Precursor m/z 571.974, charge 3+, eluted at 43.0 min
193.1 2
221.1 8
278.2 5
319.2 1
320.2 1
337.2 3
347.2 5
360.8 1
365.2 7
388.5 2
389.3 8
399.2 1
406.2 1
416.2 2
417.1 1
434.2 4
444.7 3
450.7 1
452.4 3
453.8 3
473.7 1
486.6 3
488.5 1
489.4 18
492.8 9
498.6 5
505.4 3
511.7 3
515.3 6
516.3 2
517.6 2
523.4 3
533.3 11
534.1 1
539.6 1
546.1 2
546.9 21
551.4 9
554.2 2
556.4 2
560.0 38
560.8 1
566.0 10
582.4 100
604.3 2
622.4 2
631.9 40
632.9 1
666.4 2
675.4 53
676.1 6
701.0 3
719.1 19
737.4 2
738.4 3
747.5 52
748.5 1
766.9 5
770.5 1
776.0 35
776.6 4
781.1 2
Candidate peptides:
1. YGGSSVADAEGIK[+304.2071]R	0.99
Chemical formula: C67[13C]7H121N19[15N]2O25; Calculated monoisotopic mass: 1712.9018 Da; Matched intensity: 72%; Backbone bonds with an ion: 8 of 13; Order taken from the database: A9-R14
Assignments: a2+ = 193.1, b2+ = 221.1, b3+ = 278.2, b4-H2O+ = 347.2, b4+ = 365.2, b5-H2O+ = 434.2, b5+ = 452.4, y12-H2O+++ = 492.8, b6-H2O+ = 533.3, b6-H2O+ M+1 = 534.1, y7++ = 546.9, b6+ = 551.4, precursor-H2O+++ = 566.0, y8++ = 582.4, b7+ = 622.4, y9++ = 631.9, y10++ = 675.4, y11++ = 719.1, b8+ = 737.4, y12++ = 747.5, y13++ = 776.0

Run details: Species of origin: Streptomyces venezuelae. Experimental condition: strain: NRRL B-65442; material: mycelium from agar colonies; time: 5 days; mixed channels: wild type and mtrA deletion, each on MYM agar and R2YE agar; genome: NZ_CP018074.1. Enzymatic digestion was performed using trypsin. Fragment spectra were generated by CID and measured on Orbitrap Eclipse. Fragments were measured at unit resolution, so match them within 0.5 m/z.